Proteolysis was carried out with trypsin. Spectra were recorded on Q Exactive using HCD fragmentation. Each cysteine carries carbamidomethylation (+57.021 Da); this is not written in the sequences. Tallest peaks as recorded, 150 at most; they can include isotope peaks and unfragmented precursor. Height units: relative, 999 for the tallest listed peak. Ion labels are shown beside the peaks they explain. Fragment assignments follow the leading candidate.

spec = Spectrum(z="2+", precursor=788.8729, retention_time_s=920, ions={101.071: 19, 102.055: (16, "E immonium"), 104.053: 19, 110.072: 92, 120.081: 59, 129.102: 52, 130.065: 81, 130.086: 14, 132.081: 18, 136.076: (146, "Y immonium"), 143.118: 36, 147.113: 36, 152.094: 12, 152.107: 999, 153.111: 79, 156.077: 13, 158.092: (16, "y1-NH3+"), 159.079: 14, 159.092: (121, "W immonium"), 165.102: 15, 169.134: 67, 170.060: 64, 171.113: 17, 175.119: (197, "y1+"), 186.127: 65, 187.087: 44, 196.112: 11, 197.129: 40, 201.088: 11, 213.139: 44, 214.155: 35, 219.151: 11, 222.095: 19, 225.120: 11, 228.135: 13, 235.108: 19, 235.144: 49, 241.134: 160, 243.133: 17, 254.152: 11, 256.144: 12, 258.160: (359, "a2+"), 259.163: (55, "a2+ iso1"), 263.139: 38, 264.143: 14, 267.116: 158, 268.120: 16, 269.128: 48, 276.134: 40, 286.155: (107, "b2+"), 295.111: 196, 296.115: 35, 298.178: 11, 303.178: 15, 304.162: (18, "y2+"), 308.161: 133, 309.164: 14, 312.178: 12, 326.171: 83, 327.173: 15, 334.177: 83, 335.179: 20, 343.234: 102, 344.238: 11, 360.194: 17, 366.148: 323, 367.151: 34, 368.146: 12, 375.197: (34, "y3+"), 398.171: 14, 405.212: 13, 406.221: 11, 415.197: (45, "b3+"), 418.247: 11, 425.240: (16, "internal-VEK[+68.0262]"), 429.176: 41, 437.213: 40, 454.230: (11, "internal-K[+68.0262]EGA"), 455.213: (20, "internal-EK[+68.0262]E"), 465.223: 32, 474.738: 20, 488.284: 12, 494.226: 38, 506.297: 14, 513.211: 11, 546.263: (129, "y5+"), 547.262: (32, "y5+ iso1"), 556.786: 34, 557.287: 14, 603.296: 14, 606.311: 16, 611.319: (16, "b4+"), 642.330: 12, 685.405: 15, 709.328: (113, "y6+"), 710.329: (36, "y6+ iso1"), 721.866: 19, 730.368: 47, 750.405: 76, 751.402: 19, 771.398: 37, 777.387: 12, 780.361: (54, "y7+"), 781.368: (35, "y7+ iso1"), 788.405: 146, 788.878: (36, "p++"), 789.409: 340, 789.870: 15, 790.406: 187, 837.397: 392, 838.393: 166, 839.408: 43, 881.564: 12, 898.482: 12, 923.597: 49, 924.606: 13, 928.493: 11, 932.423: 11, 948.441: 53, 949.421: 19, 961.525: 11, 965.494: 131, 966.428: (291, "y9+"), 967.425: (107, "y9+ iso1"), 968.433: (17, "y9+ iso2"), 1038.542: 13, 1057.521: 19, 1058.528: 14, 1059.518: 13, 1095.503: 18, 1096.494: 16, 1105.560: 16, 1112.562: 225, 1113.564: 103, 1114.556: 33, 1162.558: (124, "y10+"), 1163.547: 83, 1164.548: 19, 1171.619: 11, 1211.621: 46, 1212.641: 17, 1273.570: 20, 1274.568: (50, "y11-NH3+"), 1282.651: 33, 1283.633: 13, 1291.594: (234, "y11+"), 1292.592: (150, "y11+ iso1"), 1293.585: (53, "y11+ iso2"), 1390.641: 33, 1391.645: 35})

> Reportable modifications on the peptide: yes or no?
Yes. Modification(s): crotonylation on K4.

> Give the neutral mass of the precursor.
It comes to 1575.731 Da, via (m/z − 1.00728) × 2.

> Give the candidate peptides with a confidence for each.
WVEK[+68.0262]EGAYGNAER - good, 90%

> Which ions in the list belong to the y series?
y1, y2, y3, y5, y6, y7, y9, y10 and y11.

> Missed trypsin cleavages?
Missed sites: 0.

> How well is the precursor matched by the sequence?
-0.3 ppm, based on a calculated m/z of 788.8732.